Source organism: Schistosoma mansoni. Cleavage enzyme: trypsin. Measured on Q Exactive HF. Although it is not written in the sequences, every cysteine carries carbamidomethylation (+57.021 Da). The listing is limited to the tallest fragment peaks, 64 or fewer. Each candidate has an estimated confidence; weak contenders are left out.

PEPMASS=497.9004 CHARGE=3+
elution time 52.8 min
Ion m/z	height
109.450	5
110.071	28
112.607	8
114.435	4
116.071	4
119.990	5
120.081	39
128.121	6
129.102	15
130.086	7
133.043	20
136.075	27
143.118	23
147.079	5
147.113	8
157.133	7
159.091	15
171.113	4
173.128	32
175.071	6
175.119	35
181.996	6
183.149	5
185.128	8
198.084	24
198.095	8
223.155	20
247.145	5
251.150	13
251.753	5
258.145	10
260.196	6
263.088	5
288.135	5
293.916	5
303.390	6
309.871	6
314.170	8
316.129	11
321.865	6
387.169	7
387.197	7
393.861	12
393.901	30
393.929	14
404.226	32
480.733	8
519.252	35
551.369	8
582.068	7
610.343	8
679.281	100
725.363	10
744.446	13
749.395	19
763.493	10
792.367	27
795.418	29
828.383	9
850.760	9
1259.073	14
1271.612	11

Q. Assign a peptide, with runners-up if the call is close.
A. LAEWEALCDQTR (0.99)

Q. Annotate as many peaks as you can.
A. [(133.043, "immonium C(cam)"), (157.133, "a2"), (159.091, "immonium W"), (175.119, "y1"), (185.128, "b2"), (314.170, "b3"), (387.169, "int(AEW)"), (387.197, "y3-NH3"), (404.226, "y3"), (519.252, "y4"), (679.281, "y5"), (792.367, "y6")]